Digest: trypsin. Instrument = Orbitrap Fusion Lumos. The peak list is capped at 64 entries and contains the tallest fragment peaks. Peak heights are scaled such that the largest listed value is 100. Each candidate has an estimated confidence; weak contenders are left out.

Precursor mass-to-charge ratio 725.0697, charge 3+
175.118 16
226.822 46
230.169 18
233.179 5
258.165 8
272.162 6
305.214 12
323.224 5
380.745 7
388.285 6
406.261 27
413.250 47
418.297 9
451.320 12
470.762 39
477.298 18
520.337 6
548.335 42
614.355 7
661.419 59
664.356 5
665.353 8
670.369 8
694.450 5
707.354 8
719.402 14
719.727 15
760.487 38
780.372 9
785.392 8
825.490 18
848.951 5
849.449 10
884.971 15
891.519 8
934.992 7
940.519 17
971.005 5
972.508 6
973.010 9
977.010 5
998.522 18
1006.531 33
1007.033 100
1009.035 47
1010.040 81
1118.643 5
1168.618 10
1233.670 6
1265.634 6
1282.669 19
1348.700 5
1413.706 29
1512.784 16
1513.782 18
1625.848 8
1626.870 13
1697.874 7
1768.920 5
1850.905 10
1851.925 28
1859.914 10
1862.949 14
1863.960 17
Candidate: (tmtpro)-TAALVMNIDDMSK(tmtpro)R (prob. 0.99)
Mods: a TMTpro tag on the N-terminus and a TMTpro tag on K13 | Elemental formula: C80[13C]14H163N21[15N]4O28S2 | Theoretical neutral mass: 2172.1892 Da | Precursor error: -0.9 ppm | Explained intensity: 45% | Bond coverage: 12 of 13 | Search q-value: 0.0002 | Observed mass: 2172.187 Da
Peak labels:
ion	m/z
y1	175.118
y3	694.450
y4	825.490
y4(2+)	413.250
y5	940.519
y5(2+)	470.762
y7	1168.618
y8	1282.669
y9	1413.706
y9(2+)	707.354
y10	1512.784
y11	1625.848
y12(2+)	848.951
b1	406.261
b2	477.298
b3	548.335
b4	661.419
b5	760.487
b6	891.519
b8	1118.643
b9	1233.670
b10	1348.700
y8-NH3	1265.634
a3	520.337
precursor-NH3(3+)	719.402
cleaved tag	305.214
y12(2+) 13C	849.449
y10 13C	1513.782